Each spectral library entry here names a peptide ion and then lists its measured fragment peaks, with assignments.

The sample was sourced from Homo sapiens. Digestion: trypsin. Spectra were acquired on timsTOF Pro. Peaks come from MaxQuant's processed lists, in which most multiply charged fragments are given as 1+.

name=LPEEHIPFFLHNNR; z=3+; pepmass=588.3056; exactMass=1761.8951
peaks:
Mz 227.104 Int 3 = int. PE;
Mz 251.151 Int 2 = int. HI;
Mz 253.127 Int 2;
Mz 282.176 Int 3;
Mz 327.175 Int 2 = y5 2+;
Mz 344.672 Int 2;
Mz 352.172 Int 5;
Mz 356.144 Int 3 = int. PEE;
Mz 363.185 Int 2;
Mz 380.195 Int 2 = int. EHI;
Mz 395.221 Int 3;
Mz 396.149 Int 4 = int. EEH;
Mz 400.714 Int 3 = y6 2+;
Mz 403.206 Int 7 = y3;
Mz 416.701 Int 3;
Mz 426.208 Int 3;
Mz 453.196 Int 2;
Mz 478.266 Int 3;
Mz 492.227 Int 4;
Mz 493.209 Int 8 = int. PEEH;
Mz 500.920 Int 3;
Mz 510.234 Int 6;
Mz 518.593 Int 4;
Mz 521.586 Int 4;
Mz 537.234 Int 4;
Mz 540.262 Int 34 = y4;
Mz 541.790 Int 4;
Mz 556.283 Int 3;
Mz 576.634 Int 3;
Mz 578.297 Int 8 = a5;
Mz 582.646 Int 7;
Mz 606.287 Int 24 = b5;
Mz 625.307 Int 4;
Mz 630.344 Int 4;
Mz 631.308 Int 2;
Mz 636.326 Int 2 = y5-NH3;
Mz 642.335 Int 2;
Mz 653.349 Int 15 = y5;
Mz 668.310 Int 2;
Mz 685.379 Int 2;
Mz 702.357 Int 2;
Mz 703.371 Int 2 = y11-H2O 2+;
Mz 719.379 Int 5 = b6;
Mz 754.363 Int 3;
Mz 756.421 Int 2;
Mz 776.886 Int 8 = y12 2+;
Mz 786.384 Int 2 = b13-NH3 2+;
Mz 800.435 Int 5;
Mz 801.420 Int 3;
Mz 808.464 Int 2;
Mz 825.427 Int 5 = y13 2+;
Mz 850.399 Int 2;
Mz 947.493 Int 3 = y7;
Mz 997.483 Int 9;
Mz 1026.532 Int 3;
Mz 1044.222 Int 2;
Mz 1044.537 Int 40 = y8;
Mz 1110.572 Int 3 = b9;
Mz 1112.574 Int 5;
Mz 1157.624 Int 10 = y9;
Mz 1295.694 Int 10;
Mz 1424.720 Int 4;
Mz 1649.823 Int 100 = y13;
Mz 1762.902 Int 37 = precursor
$$$$
Est. probability: 0.99

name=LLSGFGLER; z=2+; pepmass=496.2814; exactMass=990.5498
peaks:
Mz 417.244 Int 1 = y3;
Mz 434.240 Int 1;
Mz 474.267 Int 11 = y4;
Mz 621.337 Int 6 = y5;
Mz 630.390 Int 2;
Mz 678.356 Int 19 = y6;
Mz 747.383 Int 1 = y7-H2O;
Mz 748.373 Int 2;
Mz 765.390 Int 100 = y7;
Mz 775.377 Int 5;
Mz 793.456 Int 1;
Mz 860.459 Int 4 = y8-H2O;
Mz 878.475 Int 6 = y8;
Mz 879.479 Int 10;
Mz 974.549 Int 1
$$$$
Est. probability: 0.99